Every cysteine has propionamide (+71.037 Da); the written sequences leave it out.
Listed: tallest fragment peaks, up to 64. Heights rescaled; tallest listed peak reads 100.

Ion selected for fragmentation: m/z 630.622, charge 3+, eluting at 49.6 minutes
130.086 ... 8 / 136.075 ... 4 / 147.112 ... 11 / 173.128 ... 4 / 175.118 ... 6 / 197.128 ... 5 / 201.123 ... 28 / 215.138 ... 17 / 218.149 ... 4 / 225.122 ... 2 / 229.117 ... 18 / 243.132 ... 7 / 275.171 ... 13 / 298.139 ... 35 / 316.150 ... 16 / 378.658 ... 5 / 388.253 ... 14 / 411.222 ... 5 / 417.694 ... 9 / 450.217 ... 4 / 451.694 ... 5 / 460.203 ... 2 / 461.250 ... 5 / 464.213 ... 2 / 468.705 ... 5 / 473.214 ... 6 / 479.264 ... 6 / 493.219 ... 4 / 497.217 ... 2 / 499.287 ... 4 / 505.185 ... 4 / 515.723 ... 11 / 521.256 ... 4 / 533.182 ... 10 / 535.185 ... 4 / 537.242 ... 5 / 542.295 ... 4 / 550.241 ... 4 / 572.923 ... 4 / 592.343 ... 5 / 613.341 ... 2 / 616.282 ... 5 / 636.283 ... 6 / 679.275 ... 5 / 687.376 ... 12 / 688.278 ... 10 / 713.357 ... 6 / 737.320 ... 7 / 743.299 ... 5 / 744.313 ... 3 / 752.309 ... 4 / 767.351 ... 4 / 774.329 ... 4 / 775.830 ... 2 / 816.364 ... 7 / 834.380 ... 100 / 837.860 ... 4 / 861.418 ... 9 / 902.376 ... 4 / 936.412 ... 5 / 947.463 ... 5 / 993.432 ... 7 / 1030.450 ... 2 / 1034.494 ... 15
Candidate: none found

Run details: The sample originates from Homo sapiens. Proteins were cut into peptides with trypsin. The spectra come from Q Exactive HF, and fragmentation was by HCD.